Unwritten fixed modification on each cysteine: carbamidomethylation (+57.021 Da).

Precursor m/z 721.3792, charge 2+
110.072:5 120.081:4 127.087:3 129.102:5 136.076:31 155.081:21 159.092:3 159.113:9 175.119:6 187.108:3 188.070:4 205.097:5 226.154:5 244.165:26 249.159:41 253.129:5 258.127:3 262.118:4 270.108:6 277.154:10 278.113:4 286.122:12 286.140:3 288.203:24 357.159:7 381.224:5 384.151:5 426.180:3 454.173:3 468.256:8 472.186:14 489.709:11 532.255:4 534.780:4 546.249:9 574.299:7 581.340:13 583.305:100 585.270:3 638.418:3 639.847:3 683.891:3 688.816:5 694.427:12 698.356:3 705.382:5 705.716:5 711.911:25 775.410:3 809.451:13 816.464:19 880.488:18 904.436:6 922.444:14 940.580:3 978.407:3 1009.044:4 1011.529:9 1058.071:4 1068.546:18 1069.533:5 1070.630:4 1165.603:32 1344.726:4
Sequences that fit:
#1 YLPGMADILSHPK (99%)
Modified residues: none
Precursor mass error: +0.2 ppm
Explained intensity: 64%
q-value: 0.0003
Protein's organism: Phaffia rhodozyma
Stretches of unproven order: P12-K13
Fragment assignments:
ion	m/z
immonium H	110.072
int PG-CO	127.087
y_1-H2O+	129.102
immonium Y	136.076
int PG	155.081
y_2-H2O+	226.154
y_2+	244.165
a_2+	249.159
b_2+	277.154
int PGM	286.122
int PGMA	357.159
y_3+	381.224
y_4+	468.256
int PGMAD	472.186
y_10++	534.780
y_11-H2O++	574.299
y_5+	581.340
y_11++	583.305
int PGMADI	585.270
y_12++	639.847
y_6+	694.427
y_7+	809.451
y_8+	880.488
y_9+	1011.529
y_10+	1068.546
y_11+	1165.603

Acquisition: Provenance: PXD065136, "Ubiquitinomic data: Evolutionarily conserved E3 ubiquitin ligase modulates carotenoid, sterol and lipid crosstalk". In terms of species, the sample is from Phaffia rhodozyma. Recorded for this sample: strain: CBS 6938; material: cells; time: 12 h culture; extract: K-ε-GG ubiquitin remnant peptide enrichment. Enzymatic digestion was performed using trypsin. Spectra from Q Exactive HF-X, fragmentation method HCD.